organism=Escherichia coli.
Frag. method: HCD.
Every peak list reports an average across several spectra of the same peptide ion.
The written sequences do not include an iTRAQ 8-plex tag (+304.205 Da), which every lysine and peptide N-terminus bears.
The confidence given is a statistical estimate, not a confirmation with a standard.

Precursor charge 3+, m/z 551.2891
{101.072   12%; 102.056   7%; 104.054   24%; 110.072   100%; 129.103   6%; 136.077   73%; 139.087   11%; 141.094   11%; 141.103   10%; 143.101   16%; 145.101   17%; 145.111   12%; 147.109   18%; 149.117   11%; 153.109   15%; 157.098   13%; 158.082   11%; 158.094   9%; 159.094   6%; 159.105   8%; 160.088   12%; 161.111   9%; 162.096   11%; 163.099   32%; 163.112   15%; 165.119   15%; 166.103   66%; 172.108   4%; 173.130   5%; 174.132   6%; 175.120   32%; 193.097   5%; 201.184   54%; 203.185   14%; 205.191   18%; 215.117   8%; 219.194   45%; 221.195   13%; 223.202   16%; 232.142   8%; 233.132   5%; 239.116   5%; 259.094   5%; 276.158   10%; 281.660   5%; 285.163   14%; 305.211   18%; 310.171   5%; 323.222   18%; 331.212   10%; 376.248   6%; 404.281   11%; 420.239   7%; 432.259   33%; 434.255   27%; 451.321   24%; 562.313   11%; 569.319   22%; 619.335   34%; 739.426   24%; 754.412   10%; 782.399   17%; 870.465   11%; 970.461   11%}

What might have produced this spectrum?
EQGYMGLHTVGR
Reliability: very high
Next best: none found

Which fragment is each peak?
y1 175.120, y2 232.142, y3 331.212, y4 432.259, y5 569.319, y5^2 285.163, y7 739.426, y8 870.465, b1 434.255, b2 562.313, b3 619.335, b4 782.399, b6 970.461, y1-NH3 158.094, y2-NH3 215.117, y5-H2O^2 276.158, a4 754.412, internal VG-CO 129.103, internal VG 157.098, internal HT 239.116, imm Q 101.072, imm E 102.056, imm M 104.054, imm H 110.072, imm Y 136.077, cleaved tag 305.211

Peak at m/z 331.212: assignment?
That's y3 at m/z 331.212, in other words the last 3 residues (VGR), charge 1+.

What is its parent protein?
Peptidase B (pepB, P37095), residues 154 to 165.